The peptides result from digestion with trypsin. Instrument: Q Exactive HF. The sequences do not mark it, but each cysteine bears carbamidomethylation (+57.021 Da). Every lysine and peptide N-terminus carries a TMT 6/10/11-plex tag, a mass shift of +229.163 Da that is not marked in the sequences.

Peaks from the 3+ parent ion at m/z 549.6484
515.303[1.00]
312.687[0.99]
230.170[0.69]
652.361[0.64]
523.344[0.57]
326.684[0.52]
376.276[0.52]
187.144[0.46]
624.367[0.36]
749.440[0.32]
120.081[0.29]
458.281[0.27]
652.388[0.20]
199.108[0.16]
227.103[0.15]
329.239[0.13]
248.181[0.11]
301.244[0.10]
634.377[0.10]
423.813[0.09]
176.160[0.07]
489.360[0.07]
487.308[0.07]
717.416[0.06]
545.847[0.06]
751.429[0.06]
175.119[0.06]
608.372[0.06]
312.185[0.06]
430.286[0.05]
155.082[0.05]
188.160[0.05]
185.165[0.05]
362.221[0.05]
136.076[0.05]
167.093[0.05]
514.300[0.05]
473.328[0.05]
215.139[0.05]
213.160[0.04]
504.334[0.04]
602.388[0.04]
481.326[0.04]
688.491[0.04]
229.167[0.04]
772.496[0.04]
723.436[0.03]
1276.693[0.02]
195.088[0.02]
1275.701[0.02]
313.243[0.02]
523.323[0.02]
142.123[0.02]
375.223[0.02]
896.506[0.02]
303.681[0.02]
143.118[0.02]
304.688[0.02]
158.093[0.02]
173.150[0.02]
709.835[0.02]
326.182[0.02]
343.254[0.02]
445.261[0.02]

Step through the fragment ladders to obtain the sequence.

Charge 3+ and m/z 549.6484 put the neutral mass of the precursor at 1645.923 Da.

y-ion ladder, read starting at the C-terminus, from H2O plus a proton (19.018):
y1 376.276: +357.258 = K(+229.16)
y2 523.344: +147.068 = F
y3 652.388: +129.044 = E
y4 749.440: +97.052 = P
y5 896.506: +147.066 = F
Step from the last y ion to MH+: 750.42 = a gap, left open

b-ion ladder, read starting at the N-terminus, from a single proton (1.007):
b1 329.239: +328.232 = V with the terminal +229.16
b2 458.281: +129.042 = E
b3 515.303: +57.022 = G
b4 652.361: +137.058 = H
b5 751.429: +99.068 = V

The sequence assigned to this spectrum is VEGHVFPEFK, and its computed mass is 1645.923 Da.

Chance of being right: 99%
Peak assignments:
120.081 → immonium F
167.093 → int GH-28
195.088 → int GH
199.108 → int PE-28
227.103 → int PE
230.170 → cleaved tag
301.244 → a1
326.684 → b4(2+)
329.239 → b1
375.223 → y4(2+)
376.276 → y1
430.286 → a2
458.281 → b2
487.308 → a3
515.303 → b3
523.344 → y2
624.367 → a4
634.377 → y3-18
652.361 → b4
652.388 → y3
723.436 → a5
749.440 → y4
751.429 → b5
896.506 → y5